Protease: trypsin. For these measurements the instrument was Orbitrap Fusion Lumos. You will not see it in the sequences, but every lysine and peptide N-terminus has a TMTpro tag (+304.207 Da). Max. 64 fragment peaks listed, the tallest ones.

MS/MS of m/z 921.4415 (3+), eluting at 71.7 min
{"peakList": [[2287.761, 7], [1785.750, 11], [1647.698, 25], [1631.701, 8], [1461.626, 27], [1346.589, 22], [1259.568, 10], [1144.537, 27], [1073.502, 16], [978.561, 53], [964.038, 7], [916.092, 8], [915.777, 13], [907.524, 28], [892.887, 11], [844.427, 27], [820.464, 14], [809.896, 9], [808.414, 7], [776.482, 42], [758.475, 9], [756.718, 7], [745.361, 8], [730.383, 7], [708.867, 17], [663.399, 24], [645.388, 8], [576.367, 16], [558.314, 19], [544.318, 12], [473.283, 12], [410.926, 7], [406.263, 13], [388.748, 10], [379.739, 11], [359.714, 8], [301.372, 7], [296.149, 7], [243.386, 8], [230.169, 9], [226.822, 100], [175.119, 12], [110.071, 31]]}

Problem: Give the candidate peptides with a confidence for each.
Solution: {"TAVSLMAHWDSDANDNGAEANLR": "confident, 99%"}

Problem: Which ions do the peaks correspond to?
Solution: b7+ at 978.561, b5+ at 776.482, Imm-H at 110.071, b6+ at 907.524, y11+ at 1144.537, y8+ at 844.427, y14+ at 1461.626, y15+ at 1647.698, b4+ at 663.399, y13+ at 1346.589, b8++ at 558.314, b10++ at 708.867, b3+ at 576.367, y10+ at 1073.502, b1+ at 406.263, y4+ at 473.283, y1+ at 175.119, y16++ at 892.887, y12+ at 1259.568, b5-H2O+ at 758.475, b12++ at 809.896, b4-H2O+ at 645.388, y7+ at 730.383

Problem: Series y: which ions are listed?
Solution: y1, y4, y7, y8, y10, y11, y12, y13, y14, y15 and y16.

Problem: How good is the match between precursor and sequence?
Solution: Expected m/z 921.4423; deviation -0.9 ppm.

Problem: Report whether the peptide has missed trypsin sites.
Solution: It has none.